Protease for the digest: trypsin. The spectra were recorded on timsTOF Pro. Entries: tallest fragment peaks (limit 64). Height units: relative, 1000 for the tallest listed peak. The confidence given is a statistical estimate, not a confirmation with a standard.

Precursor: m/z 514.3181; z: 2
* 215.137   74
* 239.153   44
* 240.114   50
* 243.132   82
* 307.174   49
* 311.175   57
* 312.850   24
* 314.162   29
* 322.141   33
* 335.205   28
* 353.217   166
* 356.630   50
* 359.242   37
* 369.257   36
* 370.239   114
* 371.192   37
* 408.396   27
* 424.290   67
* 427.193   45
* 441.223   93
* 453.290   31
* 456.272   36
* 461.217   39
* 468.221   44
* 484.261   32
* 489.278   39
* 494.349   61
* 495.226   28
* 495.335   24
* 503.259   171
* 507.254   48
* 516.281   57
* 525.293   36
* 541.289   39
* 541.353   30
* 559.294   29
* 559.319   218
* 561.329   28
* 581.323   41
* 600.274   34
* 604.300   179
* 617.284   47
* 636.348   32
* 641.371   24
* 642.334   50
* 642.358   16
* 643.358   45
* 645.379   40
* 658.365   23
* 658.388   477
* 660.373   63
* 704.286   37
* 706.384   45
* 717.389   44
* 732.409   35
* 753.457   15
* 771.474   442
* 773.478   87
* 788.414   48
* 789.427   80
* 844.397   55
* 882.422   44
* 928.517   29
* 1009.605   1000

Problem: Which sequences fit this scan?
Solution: QKLVAEALR (95%)

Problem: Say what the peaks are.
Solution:
  239.153 b2-H2O
  335.205 b6++
  353.217 b3-NH3
  359.242 y3
  370.239 b3
  371.192 int. VAEA
  559.319 y5
  641.371 y6-NH3
  658.388 y6
  753.457 y7-H2O
  771.474 y7

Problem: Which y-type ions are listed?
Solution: y3, y5, y6 and y7.

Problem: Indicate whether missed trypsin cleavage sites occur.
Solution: missed=1; after K2.

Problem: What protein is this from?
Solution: ATP-dependent protease subunit (CCNA_01522, A0A0H3C7K1), residues 200 to 208.